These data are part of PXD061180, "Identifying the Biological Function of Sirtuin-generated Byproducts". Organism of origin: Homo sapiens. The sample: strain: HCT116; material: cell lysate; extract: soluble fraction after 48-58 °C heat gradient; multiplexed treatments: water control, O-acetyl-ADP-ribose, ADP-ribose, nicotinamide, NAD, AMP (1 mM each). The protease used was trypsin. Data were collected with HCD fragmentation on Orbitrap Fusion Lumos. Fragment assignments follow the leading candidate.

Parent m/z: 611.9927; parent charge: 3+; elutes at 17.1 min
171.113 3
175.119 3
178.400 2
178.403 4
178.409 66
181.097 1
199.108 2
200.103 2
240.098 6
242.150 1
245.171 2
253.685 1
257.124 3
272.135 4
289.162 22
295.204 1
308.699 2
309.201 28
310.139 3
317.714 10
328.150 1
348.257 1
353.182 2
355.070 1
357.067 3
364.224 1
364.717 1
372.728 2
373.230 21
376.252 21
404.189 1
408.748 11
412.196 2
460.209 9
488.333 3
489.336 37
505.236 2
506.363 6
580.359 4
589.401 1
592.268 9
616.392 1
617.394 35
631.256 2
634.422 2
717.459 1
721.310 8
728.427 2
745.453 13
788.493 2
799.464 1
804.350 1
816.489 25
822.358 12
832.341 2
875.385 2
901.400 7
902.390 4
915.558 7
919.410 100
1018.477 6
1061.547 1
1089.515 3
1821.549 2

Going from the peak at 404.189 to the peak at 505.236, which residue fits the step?
A difference of 101.047 is observed; it matches threonine (T), residue mass 101.048.

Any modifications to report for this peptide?
Yes, the following: a TMTpro tag on the N-terminus.

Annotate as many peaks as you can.
m/z 175.119: y1
m/z 289.162: y2
m/z 404.189: y3
m/z 505.236: y4
m/z 592.268: y5
m/z 721.310: y6
m/z 822.358: y7
m/z 919.410: y8
m/z 460.209: y8^2
m/z 1018.477: y9
m/z 1089.515: y10
m/z 376.252: b1
m/z 489.336: b2
m/z 617.394: b3
m/z 745.453: b4
m/z 816.489: b5
m/z 915.558: b6
m/z 272.135: y2-NH3
m/z 804.350: y7-H2O
m/z 901.400: y8-H2O
m/z 902.390: y8-NH3
m/z 728.427: b4-NH3
m/z 799.464: b5-NH3
m/z 348.257: a1
m/z 589.401: a3
m/z 717.459: a4
m/z 788.493: a5
m/z 171.113: AV internal
m/z 181.097: PT-H2O internal
m/z 199.108: PT internal
m/z 200.103: QA internal
m/z 242.150: LQ internal
m/z 257.124: QQ internal
m/z 310.139: PTE-H2O internal
m/z 328.150: PTE internal
m/z 631.256: PTESTD internal

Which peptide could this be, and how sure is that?
(tmtpro)-ALQQAVPTESTDNR
Confidence: high

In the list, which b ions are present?
b1, b2, b3, b4, b5 and b6.

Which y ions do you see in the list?
y1, y2, y3, y4, y5, y6, y7, y8, y9 and y10.